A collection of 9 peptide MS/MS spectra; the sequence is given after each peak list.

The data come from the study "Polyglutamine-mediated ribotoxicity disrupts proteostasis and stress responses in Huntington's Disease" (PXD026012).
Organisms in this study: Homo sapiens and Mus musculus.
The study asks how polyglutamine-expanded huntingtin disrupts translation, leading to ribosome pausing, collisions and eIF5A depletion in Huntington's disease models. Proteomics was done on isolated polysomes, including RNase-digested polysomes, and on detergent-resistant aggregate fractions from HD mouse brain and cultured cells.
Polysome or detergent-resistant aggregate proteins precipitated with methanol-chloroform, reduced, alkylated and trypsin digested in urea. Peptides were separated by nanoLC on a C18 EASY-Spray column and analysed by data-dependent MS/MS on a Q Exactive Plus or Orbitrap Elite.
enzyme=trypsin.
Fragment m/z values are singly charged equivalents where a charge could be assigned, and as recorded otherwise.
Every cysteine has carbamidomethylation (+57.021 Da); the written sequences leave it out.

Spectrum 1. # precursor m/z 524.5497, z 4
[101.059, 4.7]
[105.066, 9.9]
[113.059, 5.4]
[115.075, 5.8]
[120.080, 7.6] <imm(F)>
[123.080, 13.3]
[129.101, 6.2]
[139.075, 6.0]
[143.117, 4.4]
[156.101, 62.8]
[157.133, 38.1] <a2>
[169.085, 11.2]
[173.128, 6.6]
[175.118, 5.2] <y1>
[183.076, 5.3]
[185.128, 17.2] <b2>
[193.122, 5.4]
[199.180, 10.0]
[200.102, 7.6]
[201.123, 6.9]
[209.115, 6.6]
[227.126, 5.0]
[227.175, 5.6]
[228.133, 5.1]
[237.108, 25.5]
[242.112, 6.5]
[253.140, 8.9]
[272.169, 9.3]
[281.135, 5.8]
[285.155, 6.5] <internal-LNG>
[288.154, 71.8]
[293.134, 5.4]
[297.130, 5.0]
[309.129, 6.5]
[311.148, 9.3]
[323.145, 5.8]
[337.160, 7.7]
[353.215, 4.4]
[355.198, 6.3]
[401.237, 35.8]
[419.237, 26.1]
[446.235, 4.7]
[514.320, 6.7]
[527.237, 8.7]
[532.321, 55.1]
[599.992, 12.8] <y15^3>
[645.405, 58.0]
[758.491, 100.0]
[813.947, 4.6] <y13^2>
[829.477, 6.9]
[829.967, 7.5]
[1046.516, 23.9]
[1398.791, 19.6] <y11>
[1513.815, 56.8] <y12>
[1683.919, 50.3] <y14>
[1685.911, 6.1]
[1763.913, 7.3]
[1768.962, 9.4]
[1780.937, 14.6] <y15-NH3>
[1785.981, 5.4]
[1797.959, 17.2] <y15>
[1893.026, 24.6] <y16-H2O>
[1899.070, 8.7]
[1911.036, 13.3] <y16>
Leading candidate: AILNGIDSINKVLEHFRR
Est. probability: 90%

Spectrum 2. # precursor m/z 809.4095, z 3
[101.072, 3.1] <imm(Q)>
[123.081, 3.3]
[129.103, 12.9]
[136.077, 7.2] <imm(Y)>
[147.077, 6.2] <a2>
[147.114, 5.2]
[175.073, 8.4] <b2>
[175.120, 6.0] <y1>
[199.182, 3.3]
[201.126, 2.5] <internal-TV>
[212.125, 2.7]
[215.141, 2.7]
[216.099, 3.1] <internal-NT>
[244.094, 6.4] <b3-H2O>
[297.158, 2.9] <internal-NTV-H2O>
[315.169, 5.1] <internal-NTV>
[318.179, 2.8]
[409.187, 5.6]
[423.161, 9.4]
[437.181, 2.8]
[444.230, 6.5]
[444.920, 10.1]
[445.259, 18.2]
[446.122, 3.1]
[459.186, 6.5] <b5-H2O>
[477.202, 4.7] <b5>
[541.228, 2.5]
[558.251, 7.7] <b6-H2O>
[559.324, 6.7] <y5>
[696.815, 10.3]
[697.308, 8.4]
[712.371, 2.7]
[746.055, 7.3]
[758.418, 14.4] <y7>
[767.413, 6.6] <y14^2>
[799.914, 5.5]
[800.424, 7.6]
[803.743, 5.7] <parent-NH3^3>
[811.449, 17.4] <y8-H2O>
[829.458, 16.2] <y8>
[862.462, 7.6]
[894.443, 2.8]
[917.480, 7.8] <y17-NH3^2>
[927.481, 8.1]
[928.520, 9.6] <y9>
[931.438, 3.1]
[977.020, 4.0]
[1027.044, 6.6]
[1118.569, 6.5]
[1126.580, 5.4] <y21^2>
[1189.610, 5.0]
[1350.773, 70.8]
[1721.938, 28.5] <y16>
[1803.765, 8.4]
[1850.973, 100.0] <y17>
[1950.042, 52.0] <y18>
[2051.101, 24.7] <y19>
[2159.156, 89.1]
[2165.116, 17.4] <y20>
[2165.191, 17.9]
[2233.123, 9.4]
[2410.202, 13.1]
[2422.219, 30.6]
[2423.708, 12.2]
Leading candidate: SSSNTVESTSLYNKVAAQGEVVR
Est. probability: 99%

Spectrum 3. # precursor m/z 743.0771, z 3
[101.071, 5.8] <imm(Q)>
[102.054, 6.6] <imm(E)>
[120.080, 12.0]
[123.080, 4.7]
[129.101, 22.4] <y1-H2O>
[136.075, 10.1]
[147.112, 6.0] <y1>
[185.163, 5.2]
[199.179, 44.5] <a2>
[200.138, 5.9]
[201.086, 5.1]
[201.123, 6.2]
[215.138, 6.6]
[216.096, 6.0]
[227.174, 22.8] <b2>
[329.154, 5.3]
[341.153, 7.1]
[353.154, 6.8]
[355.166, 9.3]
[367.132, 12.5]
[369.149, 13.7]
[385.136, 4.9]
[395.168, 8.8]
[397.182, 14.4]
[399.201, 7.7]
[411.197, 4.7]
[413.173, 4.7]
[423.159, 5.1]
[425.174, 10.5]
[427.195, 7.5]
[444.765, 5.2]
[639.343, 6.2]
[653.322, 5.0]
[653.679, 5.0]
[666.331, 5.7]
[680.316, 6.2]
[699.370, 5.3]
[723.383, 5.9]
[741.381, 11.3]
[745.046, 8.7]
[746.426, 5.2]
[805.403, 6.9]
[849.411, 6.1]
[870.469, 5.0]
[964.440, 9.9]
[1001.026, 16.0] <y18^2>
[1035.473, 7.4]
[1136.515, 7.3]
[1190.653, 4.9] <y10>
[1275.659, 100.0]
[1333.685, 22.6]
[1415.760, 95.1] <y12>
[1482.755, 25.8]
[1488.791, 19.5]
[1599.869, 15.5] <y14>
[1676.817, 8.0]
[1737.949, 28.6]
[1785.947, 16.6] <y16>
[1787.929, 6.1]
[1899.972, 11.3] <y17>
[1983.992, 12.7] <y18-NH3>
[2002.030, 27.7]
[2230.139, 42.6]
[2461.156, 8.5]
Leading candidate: IITNGELAPQETTITEIKQK
Est. probability: 90%

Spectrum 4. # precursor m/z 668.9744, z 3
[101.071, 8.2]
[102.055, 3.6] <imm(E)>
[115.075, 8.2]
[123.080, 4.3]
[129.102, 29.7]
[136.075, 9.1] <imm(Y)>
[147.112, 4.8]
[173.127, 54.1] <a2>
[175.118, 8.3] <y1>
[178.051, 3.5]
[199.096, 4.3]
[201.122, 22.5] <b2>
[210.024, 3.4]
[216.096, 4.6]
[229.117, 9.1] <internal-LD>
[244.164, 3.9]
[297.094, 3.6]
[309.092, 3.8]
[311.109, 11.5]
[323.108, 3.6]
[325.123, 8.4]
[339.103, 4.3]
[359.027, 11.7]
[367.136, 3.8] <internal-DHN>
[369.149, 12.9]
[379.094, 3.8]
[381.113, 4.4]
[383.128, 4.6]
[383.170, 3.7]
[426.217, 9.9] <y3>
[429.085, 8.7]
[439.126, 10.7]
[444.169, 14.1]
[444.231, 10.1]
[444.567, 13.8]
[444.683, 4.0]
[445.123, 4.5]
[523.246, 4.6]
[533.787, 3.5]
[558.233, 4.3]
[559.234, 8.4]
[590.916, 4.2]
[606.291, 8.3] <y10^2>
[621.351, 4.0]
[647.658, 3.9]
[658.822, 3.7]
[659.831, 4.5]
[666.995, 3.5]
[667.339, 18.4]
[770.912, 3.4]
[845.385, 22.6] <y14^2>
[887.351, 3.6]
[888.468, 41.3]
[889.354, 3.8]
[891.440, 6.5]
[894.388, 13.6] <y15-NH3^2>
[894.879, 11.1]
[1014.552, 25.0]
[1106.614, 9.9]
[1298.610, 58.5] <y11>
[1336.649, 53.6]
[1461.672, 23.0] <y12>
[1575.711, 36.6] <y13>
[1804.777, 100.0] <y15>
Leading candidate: SLDNNYSTLNERGDHNR
Est. probability: 99%

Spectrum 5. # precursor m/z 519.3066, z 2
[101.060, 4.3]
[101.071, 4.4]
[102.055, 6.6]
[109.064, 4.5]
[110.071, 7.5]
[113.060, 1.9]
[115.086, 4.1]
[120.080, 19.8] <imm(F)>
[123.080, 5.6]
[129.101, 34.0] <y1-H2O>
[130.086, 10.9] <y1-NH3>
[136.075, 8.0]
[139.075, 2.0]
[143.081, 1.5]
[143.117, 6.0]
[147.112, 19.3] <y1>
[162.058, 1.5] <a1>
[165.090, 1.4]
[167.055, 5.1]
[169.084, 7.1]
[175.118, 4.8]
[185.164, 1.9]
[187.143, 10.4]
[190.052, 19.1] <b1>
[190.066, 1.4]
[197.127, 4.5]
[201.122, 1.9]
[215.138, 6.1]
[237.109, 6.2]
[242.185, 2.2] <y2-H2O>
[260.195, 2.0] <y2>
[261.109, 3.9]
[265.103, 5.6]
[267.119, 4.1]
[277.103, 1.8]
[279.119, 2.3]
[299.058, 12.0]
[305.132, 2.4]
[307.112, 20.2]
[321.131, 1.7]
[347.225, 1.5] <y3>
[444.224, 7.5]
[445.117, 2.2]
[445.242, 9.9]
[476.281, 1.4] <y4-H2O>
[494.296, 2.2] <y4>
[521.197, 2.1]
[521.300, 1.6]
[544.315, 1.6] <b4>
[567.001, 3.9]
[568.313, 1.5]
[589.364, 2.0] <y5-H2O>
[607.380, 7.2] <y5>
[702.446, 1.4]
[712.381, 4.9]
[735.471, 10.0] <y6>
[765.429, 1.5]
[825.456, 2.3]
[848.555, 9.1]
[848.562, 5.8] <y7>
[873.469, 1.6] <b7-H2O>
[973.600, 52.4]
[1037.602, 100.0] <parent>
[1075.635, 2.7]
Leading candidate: (ac)-M(ox)IKLFSLK
Est. probability: 99%

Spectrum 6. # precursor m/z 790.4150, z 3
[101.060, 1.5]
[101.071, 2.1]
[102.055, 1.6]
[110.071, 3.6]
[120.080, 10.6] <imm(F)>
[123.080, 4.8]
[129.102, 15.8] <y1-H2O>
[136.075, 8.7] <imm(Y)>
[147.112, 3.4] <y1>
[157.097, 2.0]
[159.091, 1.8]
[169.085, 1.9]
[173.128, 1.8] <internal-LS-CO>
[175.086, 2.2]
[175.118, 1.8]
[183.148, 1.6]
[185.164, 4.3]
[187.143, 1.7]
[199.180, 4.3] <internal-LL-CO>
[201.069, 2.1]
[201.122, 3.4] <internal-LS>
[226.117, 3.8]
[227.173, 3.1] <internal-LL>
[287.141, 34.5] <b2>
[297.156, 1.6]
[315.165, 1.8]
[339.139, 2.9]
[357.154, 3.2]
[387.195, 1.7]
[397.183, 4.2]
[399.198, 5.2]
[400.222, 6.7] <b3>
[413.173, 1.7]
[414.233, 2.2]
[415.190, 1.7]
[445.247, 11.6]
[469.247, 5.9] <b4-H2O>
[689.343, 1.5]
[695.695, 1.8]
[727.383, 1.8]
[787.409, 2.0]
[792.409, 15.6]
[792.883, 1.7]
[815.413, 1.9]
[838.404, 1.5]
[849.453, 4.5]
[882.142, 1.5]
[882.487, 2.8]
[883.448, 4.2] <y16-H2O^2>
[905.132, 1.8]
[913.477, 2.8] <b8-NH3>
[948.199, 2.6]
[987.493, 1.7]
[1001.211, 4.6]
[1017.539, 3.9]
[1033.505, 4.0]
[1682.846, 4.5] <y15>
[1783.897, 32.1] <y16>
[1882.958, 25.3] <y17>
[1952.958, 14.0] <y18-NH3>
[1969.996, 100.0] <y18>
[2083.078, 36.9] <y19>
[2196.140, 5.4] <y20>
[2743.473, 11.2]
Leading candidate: (ac)-MLLSVTSRPGISTFGYNKNNK
Est. probability: 90%

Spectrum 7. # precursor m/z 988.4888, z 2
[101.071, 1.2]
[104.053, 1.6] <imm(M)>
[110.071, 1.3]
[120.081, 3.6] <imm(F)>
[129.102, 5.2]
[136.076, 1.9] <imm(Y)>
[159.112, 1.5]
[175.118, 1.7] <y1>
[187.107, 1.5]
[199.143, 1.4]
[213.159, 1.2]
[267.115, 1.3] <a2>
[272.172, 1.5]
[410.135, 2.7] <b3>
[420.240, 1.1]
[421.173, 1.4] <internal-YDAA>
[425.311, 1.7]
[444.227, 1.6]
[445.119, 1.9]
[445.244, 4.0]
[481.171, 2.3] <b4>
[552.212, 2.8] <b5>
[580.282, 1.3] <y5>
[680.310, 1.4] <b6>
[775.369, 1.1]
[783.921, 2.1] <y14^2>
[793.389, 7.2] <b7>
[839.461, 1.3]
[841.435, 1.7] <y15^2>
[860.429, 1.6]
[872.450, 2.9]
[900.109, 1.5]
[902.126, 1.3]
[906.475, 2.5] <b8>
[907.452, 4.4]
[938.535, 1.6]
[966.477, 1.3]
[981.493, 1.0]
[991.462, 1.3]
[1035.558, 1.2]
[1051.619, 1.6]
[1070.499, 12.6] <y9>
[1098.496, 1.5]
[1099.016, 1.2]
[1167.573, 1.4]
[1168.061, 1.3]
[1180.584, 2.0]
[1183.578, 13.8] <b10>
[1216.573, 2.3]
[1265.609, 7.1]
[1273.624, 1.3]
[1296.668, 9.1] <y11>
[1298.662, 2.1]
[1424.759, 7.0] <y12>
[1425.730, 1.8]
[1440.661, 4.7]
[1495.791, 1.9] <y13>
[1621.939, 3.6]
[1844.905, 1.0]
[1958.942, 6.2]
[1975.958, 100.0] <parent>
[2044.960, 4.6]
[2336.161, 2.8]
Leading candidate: MYDAAKLLYNNVSNFGR
Est. probability: 99%

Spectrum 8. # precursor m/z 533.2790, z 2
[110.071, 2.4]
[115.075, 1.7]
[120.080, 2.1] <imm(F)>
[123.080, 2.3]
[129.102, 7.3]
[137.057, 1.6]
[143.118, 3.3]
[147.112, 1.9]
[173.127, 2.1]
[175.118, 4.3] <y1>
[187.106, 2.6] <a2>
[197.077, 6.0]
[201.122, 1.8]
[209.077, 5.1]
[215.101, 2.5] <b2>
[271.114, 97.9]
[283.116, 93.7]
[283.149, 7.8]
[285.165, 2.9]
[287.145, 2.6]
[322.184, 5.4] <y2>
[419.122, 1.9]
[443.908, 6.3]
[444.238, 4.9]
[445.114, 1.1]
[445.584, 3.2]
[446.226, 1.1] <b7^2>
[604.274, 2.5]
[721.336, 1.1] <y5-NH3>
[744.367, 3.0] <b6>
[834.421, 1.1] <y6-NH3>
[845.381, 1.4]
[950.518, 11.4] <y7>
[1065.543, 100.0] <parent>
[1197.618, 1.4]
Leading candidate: DVIMREFR
Est. probability: 90%

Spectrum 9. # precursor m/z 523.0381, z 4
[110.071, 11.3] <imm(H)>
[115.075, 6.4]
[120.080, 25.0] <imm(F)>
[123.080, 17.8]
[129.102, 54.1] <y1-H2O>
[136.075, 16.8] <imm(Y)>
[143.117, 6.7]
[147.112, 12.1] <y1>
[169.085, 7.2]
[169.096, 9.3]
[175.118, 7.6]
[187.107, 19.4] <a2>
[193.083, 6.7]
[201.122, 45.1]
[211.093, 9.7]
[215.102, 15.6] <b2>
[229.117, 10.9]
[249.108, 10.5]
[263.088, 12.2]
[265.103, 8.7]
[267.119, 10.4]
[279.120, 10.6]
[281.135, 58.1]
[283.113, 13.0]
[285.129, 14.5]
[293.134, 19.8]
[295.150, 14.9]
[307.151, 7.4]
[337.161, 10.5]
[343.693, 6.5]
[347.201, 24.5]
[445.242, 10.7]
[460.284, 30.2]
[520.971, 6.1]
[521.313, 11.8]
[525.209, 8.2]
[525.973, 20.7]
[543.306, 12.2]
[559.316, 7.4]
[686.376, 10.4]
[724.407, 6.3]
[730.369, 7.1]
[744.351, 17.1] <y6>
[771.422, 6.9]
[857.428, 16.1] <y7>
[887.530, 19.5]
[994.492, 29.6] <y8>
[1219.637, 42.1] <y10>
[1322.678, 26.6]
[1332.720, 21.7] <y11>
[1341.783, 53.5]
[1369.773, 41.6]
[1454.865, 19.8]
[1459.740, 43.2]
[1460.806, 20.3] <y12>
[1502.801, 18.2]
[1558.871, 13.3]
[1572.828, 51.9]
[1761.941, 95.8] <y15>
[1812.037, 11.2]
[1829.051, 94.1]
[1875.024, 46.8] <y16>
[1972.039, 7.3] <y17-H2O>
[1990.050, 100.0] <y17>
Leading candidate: VDISDVKIPKHLTDAYFK
Est. probability: 99%